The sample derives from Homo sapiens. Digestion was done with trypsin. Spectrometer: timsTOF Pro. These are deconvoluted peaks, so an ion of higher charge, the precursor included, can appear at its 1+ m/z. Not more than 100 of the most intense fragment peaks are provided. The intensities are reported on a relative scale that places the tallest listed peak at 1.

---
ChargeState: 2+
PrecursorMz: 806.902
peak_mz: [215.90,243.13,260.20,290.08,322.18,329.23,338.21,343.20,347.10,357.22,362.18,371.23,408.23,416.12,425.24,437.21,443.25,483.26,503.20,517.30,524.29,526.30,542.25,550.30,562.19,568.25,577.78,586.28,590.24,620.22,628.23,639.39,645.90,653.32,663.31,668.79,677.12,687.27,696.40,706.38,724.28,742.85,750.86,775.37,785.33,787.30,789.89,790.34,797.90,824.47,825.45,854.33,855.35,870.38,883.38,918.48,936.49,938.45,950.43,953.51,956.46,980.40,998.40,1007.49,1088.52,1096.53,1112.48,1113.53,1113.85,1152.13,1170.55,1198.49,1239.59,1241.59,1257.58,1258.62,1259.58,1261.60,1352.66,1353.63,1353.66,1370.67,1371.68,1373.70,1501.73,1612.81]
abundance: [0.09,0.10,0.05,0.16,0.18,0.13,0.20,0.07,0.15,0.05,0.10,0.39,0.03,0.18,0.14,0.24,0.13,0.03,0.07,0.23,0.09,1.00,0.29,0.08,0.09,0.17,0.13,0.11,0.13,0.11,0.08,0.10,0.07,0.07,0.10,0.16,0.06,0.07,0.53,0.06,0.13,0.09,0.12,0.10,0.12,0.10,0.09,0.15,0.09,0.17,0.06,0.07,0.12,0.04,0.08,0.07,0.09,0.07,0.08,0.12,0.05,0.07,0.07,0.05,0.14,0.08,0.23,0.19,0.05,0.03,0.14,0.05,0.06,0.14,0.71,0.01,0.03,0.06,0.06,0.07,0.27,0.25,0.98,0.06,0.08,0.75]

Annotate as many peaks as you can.
y2 at 260.20, y4 at 526.30, y5 at 639.39, y6 at 696.40, y7 at 824.47, y8 at 953.51, y9 at 1113.53, y10 at 1170.55, y11 at 1257.58, y12 at 1370.67, b2 at 243.13, b4 at 443.25, b12 at 1353.63, y3-H2O at 371.23, y8-NH3 at 936.49, y11-H2O at 1239.59, y12-H2O at 1352.66, y12-NH3 at 1353.66, b3-H2O at 338.21, b4-H2O at 425.24, b12-NH3++ at 668.79, precursor-H2O++ at 797.90, precursor at 1612.81, internal GLHE at 437.21

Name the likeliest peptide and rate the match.
LELSGC[Carbamidomethyl]EQGLHEIK - 0.99

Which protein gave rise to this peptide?
Methylated-DNA--protein-cysteine methyltransferase (MGMT, P16455), residues 19 to 32.

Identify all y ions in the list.
y2, y4, y5, y6, y7, y8, y9, y10, y11 and y12.

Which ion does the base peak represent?
m/z 526.30 represents y4, namely the last 4 residues (HEIK), charge 1+.

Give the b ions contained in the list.
b2, b4 and b12.